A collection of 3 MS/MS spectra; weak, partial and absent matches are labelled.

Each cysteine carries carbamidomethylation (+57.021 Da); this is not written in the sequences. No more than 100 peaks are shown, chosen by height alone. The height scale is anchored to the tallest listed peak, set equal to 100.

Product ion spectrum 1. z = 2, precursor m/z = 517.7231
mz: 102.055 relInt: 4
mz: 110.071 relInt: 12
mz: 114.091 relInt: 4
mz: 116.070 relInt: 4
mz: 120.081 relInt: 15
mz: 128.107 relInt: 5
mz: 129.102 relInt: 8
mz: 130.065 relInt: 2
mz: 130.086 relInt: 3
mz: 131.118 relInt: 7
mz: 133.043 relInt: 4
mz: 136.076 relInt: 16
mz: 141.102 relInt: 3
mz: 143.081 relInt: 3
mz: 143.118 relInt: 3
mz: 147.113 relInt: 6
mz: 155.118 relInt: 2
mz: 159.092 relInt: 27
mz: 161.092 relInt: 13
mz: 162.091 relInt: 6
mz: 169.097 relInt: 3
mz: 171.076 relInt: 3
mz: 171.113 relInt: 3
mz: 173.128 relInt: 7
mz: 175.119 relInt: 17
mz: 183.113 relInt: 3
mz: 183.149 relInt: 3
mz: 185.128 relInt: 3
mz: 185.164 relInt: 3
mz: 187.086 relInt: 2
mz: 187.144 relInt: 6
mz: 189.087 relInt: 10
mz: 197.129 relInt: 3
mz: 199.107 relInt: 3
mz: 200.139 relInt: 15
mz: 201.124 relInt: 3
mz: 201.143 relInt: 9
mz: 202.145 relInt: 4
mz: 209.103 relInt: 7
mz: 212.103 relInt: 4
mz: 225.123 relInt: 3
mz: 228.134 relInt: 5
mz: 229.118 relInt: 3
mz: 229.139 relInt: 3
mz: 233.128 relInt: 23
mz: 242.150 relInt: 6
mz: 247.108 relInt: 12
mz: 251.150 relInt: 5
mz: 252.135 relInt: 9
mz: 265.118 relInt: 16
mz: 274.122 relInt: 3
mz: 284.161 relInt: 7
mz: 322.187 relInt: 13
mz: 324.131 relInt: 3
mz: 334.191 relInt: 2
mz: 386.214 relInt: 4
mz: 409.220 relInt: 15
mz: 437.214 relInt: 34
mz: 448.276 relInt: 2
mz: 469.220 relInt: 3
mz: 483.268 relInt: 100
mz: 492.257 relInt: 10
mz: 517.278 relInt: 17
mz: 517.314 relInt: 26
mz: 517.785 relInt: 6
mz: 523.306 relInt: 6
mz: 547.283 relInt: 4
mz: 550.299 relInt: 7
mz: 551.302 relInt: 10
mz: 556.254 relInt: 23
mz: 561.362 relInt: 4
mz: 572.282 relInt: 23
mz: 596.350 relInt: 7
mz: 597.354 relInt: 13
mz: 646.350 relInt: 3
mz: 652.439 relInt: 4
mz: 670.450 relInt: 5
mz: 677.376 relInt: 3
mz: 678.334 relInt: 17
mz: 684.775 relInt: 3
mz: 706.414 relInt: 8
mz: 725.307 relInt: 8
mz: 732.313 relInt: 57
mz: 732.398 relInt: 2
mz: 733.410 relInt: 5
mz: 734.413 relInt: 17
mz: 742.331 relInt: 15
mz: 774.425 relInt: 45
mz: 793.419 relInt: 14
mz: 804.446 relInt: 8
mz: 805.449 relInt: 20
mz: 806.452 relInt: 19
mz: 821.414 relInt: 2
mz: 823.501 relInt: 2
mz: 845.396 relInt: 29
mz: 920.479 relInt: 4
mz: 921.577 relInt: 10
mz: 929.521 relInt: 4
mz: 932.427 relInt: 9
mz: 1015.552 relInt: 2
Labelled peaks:
immonium W 159.092
y4 556.254
y1 175.119
y5-64 678.334
immonium Y 136.076
a2 265.118
immonium F 120.081
y5 742.331
y2 322.187
y4-64 492.257
y5-17 725.307
a1 102.055
y3 469.220
ID: EYWSM(+15.99)FR [good]

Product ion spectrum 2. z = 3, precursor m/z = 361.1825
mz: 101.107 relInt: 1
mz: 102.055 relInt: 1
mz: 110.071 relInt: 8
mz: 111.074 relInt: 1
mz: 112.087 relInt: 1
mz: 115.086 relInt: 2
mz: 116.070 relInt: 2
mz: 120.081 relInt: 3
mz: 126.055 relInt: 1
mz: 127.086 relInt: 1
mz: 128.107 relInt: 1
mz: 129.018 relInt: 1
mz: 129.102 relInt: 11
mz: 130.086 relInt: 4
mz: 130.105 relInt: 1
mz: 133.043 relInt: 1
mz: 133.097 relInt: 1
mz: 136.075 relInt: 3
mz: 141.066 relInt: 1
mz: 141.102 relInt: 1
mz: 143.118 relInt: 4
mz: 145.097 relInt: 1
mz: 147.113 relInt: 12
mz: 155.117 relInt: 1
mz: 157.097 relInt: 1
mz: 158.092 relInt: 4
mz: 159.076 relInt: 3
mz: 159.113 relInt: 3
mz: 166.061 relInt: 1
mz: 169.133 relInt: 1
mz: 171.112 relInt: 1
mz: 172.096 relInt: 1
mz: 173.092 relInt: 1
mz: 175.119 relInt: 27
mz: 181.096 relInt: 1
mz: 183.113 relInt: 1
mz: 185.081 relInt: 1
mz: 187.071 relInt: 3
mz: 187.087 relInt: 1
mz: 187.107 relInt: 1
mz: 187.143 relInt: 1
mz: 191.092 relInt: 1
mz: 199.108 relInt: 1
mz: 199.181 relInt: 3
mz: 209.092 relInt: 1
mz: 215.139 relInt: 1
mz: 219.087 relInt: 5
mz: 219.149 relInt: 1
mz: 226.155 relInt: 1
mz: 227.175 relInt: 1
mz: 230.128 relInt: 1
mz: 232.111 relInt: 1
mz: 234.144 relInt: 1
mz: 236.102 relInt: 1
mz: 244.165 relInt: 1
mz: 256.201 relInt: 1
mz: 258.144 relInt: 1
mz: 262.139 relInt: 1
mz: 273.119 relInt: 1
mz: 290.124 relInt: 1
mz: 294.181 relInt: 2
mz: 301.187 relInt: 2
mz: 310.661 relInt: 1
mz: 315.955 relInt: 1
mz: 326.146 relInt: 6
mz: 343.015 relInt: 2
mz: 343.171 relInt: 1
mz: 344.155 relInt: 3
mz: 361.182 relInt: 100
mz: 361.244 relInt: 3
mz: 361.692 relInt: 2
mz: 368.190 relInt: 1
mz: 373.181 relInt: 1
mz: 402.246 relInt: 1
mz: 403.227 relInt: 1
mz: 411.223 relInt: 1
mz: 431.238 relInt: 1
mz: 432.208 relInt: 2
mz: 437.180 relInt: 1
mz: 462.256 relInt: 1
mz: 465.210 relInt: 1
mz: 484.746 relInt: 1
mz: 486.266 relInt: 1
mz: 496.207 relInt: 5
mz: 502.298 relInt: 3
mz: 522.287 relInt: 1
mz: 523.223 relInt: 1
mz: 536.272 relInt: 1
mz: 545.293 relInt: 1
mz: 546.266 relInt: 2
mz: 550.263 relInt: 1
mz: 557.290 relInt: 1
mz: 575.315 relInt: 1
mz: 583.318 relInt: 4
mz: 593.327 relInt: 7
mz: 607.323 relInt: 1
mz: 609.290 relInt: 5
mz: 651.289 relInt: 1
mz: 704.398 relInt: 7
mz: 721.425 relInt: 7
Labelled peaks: none made
ID: none found

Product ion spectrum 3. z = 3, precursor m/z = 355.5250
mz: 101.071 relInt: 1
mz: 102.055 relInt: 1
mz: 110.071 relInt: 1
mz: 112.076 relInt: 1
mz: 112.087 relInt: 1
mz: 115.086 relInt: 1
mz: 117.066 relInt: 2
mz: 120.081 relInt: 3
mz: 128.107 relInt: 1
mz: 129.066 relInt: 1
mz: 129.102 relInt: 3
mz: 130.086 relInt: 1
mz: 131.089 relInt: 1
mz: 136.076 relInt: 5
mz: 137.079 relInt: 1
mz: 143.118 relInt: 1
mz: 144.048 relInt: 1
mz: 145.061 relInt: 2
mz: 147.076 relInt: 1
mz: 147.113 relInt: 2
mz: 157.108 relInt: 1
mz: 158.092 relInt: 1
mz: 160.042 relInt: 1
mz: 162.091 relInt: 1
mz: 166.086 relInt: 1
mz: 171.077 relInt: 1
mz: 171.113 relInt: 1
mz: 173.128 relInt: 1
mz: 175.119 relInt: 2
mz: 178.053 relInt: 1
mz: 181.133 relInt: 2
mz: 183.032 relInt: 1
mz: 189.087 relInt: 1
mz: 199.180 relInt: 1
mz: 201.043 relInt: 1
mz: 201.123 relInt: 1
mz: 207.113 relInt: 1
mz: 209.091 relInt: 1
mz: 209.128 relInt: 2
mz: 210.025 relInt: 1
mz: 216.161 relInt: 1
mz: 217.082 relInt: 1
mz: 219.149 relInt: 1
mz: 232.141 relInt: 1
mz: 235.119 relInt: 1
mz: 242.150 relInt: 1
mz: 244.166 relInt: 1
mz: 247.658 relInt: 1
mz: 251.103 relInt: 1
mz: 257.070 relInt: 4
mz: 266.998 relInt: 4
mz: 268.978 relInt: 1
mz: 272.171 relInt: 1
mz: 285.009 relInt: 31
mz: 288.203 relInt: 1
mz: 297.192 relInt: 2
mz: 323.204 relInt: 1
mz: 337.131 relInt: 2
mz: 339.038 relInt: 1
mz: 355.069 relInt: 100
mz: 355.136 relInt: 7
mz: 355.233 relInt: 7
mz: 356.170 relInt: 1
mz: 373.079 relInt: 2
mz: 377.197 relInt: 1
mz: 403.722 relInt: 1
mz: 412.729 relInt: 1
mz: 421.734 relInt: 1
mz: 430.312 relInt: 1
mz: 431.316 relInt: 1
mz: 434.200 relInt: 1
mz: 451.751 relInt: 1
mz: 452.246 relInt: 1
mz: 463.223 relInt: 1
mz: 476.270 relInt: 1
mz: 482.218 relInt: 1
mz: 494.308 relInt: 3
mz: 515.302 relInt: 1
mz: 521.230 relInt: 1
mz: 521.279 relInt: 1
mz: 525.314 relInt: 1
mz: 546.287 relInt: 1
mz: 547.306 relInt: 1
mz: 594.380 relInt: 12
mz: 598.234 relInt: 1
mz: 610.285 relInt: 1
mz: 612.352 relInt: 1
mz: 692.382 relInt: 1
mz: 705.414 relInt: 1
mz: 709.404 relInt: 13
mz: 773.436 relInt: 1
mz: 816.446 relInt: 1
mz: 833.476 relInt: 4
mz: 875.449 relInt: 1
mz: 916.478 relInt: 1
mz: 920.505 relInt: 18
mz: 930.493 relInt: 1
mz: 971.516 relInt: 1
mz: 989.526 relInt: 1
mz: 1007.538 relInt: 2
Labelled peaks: none made
ID: unknown

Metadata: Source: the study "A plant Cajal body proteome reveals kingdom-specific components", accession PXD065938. The sample was obtained from Nicotiana benthamiana. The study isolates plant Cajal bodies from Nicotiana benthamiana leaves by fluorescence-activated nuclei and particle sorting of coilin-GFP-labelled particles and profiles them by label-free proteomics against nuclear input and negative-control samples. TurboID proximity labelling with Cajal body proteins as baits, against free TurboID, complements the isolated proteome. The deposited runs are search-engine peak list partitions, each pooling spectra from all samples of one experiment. Protease: trypsin. Where isotope peaks gave a fragment's charge, it was converted to its singly charged m/z.